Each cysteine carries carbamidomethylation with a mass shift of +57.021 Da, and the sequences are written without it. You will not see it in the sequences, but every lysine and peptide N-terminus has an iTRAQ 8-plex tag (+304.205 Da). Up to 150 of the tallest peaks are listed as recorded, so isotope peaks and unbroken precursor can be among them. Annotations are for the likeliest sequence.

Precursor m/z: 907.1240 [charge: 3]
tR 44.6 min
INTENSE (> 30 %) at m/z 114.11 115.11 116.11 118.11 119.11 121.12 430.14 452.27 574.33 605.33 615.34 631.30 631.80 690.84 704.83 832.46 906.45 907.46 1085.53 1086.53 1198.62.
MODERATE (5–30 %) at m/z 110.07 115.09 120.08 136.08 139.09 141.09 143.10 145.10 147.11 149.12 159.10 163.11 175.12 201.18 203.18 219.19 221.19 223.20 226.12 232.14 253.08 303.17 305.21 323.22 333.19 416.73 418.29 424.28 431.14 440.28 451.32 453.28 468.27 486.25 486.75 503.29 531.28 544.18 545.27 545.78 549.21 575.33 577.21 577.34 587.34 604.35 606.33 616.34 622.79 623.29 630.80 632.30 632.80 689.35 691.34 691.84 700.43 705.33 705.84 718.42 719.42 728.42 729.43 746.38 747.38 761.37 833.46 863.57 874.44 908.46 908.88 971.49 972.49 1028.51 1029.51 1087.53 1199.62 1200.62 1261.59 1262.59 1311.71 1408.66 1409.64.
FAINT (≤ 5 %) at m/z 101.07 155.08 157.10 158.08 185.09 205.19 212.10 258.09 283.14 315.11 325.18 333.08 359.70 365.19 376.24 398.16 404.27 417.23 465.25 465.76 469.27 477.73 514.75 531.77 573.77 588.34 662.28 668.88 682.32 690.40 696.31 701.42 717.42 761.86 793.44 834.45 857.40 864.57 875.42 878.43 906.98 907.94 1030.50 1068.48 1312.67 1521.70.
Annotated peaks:
- y1 +R, 175.12
- y2 +G, 232.14
- y3 +T, 333.19
- y5 +GL, 503.29
- y6 +A, 574.33
- y7 +D, 689.35
- y8 +G, 746.38
- y9 +Q, 874.44
- y10 +P, 971.49
- y10^2, 486.25
- y11 +G, 1028.51
- y11^2, 514.75
- y12 +G, 1085.53
- y13 +I, 1198.62
- y14 +I, 1311.71
- b1 +Y, 468.27
- b2 +H, 605.33
- b2^2, 303.17
- b3 +I, 718.42
- b4 +N, 832.46
- b4^2, 416.73
- b5^2 +P, 465.25
- b6^2 +C, 545.27
- b8 +GD, 1261.59
- b8^2, 631.30
- b9 +F, 1408.66
- b9^2, 704.83
- b10^2 +I, 761.37
- y9-17, 857.40
- y10-17^2, 477.73
- b8-17^2, 622.79
- b9-17^2, 696.31
- a1, 440.28
- a2, 577.34
- internal-GP, 155.08
- internal-NP, 212.10
- internal-PQ, 226.12
- internal-PC, 258.09
- internal-PCG, 315.11
- internal-PCGD, 430.14
- internal-PCGDF, 577.21
- imm Q, 101.07
- imm H, 110.07
- imm Y, 136.08
- reporter, 114.11
- reporter, 115.11
- reporter, 116.11
- reporter, 118.11
- reporter, 119.11
- reporter, 121.12
- internal-PCGD iso1, 431.14
- b5^2 iso1, 465.76
- y10^2 iso1, 486.75
- y6 iso1, 575.33
- b2 iso1, 606.33
- b8-17^2 iso1, 623.29
- b8^2 iso1, 631.80
- b8^2 iso2, 632.30
- b8^2 iso3, 632.80
- b9^2 iso1, 705.33
- b9^2 iso2, 705.84
- b3 iso1, 719.42
- y8 iso1, 747.38
- b4 iso1, 833.46
- y10 iso1, 972.49
- y11 iso1, 1029.51
- y12 iso1, 1086.53
- y12 iso2, 1087.53
- y13 iso1, 1199.62
- y13 iso2, 1200.62
- b8 iso1, 1262.59
Candidate peptides:
  YHINPCGDFIIGGPQGDAGLTGR - confident, 99%
Mods: only the fixed ones; Calculated mass: 2718.3491 Da; Precursor mass error: +0.4 ppm; Intensity explained: 60%; Protein's organism: Penaeus vannamei; Measured neutral mass: 2718.350 Da

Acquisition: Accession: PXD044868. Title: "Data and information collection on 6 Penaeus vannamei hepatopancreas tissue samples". Organism: Penaeus vannamei. Sample conditions: material: hepatopancreas; treatment: white spot syndrome virus infection; time: 12 h post infection. The sample was digested using trypsin. Data acquired on Q Exactive HF.